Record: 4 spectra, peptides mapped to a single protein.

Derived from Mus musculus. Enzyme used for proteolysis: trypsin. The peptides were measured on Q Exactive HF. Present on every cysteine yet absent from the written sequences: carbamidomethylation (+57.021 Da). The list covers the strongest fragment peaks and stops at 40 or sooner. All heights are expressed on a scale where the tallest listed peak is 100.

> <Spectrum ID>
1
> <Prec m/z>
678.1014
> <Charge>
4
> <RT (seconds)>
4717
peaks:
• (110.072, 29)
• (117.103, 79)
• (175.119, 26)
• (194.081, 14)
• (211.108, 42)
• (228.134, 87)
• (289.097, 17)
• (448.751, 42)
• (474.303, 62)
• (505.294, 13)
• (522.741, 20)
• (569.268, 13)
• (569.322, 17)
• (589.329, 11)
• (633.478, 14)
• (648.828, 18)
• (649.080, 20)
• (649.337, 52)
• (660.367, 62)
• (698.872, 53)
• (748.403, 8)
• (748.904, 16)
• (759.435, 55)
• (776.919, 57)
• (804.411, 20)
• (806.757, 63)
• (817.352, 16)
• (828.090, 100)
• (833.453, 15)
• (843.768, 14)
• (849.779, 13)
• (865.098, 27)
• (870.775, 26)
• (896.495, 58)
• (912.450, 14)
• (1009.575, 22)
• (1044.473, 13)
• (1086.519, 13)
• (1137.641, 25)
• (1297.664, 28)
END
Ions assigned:
y1 +R: 175.119
y4 +VSL: 474.303
y5 +D: 589.329
y6 +A: 660.367
y7 +V: 759.435
y8 +H: 896.495
y8++: 448.751
y9 +L: 1009.575
y9++: 505.294
y11 +GA: 1137.641
y11++: 569.322
y12 +C: 1297.664
y12++: 649.337
y13++ +V: 698.872
y14++ +V: 748.403
y15++ +G: 776.919
y16++ +L: 833.453
y22+++: 804.411
y23+++ +A: 828.090
y24+++ +Q: 870.775
b2 +VQ: 228.134
b9: 1044.473
b9++: 522.741
b2-NH3: 211.108
int CGA: 289.097
imm. H: 110.072
Putative peptide: VQAERPDTM[+15.9949]LGVVCGALHVADVSLR
Confidence: 0.99

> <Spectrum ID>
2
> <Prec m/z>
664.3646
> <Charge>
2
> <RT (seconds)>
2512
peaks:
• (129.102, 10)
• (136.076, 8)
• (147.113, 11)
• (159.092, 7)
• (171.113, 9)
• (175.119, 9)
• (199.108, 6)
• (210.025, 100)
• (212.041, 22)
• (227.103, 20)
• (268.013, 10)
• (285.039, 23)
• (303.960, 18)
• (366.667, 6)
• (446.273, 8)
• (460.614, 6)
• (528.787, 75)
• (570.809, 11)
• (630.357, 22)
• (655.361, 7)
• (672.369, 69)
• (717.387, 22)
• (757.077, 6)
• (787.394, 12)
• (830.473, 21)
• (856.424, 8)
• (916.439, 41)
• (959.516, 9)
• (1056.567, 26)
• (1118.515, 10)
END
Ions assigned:
y1 +K: 147.113
y5: 630.357
y6 +S: 717.387
y7 +L: 830.473
y8 +E: 959.516
y9 +P: 1056.567
y9++: 528.787
b2 +LG: 171.113
y1-H2O: 129.102
precursor-H2O++: 655.361
Putative peptide: LGTPELSPTERK
Confidence: 0.99

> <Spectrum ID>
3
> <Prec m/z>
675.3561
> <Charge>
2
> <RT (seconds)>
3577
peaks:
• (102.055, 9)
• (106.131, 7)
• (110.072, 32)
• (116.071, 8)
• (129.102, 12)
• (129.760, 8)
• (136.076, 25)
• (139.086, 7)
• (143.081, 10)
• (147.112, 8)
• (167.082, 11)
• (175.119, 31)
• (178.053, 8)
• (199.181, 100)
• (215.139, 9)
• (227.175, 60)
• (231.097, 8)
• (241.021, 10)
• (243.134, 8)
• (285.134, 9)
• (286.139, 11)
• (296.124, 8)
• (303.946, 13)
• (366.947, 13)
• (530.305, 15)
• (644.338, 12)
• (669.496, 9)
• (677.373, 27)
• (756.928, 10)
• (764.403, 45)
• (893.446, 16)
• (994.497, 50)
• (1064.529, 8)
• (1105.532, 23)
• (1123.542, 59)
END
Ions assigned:
y1 +R: 175.119
y4 +QLN: 530.305
y5 +F: 677.373
y6 +S: 764.403
y7 +E: 893.446
y8 +T: 994.497
y9 +E: 1123.542
b2 +LL: 227.175
y9-H2O: 1105.532
a2: 199.181
int LE-CO: 215.139
int ET: 231.097
int LE: 243.134
imm. E: 102.055
Putative peptide: LLETESFQLNR
Confidence: 0.99

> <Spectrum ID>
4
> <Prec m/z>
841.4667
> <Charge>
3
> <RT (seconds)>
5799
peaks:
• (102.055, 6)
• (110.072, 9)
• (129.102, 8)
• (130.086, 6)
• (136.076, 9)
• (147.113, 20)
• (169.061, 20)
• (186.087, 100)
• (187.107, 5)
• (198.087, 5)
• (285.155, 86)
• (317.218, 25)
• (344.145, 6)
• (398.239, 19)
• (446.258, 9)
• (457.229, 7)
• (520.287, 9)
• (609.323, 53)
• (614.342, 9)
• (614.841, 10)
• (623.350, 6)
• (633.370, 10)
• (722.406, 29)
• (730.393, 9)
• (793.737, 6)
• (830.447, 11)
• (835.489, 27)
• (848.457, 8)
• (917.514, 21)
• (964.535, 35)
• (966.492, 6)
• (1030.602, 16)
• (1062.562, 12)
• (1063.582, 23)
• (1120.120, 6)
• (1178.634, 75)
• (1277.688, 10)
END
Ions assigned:
y1 +K: 147.113
y3 +GI: 317.218
y4 +E: 446.258
y5 +Y: 609.323
y6 +I: 722.406
y7 +L: 835.489
y8 +E: 964.535
y10 +DV: 1178.634
y11 +V: 1277.688
b2 +GQ: 186.087
b3 +V: 285.155
b4 +L: 398.239
b9: 917.514
b10 +L: 1030.602
b12++ +NT: 623.350
b14++ +VD: 730.393
y1-H2O: 129.102
y1-NH3: 130.086
b2-NH3: 169.061
b12-H2O++: 614.342
b12-NH3++: 614.841
int DVE: 344.145
int DVEL: 457.229
int PAHTL: 520.287
int PAHTLL: 633.370
imm. E: 102.055
imm. H: 110.072
imm. Y: 136.076
Putative peptide: GQVLPAHTLLNTVDVELIYEGIK
Confidence: 0.99

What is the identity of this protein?
Acetyl-CoA carboxylase 1 (Acaca, Q5SWU9).